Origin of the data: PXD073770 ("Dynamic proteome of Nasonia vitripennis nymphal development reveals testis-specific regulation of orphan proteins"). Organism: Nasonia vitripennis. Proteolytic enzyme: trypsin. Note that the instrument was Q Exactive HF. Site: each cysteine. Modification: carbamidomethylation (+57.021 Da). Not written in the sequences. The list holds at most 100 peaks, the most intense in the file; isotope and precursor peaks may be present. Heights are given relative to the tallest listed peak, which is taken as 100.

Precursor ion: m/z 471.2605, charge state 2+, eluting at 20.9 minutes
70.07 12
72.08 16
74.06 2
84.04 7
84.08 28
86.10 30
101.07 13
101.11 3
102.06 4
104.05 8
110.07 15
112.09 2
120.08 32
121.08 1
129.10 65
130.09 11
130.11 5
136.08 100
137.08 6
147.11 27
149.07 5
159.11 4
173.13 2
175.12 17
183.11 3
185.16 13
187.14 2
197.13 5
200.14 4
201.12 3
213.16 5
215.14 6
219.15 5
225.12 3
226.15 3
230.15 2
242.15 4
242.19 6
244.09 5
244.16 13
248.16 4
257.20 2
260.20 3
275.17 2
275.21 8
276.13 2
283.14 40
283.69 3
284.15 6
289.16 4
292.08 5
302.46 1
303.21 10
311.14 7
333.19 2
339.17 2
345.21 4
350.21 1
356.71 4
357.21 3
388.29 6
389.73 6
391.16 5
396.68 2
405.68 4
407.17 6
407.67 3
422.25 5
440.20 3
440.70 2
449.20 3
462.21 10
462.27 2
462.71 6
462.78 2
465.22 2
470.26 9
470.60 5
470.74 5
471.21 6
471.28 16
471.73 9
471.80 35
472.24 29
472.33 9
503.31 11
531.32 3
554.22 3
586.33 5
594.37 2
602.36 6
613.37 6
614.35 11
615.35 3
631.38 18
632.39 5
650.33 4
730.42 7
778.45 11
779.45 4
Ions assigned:
147.11 y1 +K
275.21 y2 +K
388.29 y3 +I
631.38 y5 +QD
778.45 y6 +F
389.73 y6(2+)
311.14 b2 +YF
554.22 b4 +QD
129.10 y1-H2O
130.09 y1-NH3
257.20 y2-H2O
613.37 y5-H2O
614.35 y5-NH3
283.14 a2
242.19 int(IK)
244.09 int(QD)
276.13 int(FQ)
391.16 int(FQD)
84.04 imm. Q-NH3
84.08 imm. K-NH3
86.10 imm. L/I
101.07 imm. Q
101.11 imm. K
120.08 imm. F
136.08 imm. Y
121.08 imm. F isotope
130.11 y1-H2O isotope
137.08 imm. Y isotope
284.15 a2 isotope
615.35 y5-NH3 isotope
779.45 y6 isotope
Candidate peptides:
1. YFQDIKK, probability 99%
Modifications: none; Calculated monoisotopic mass: 940.5018 Da; Intensity explained: 53%; Neutral mass: 940.506 Da; Order not shown by the fragments: Q3-D4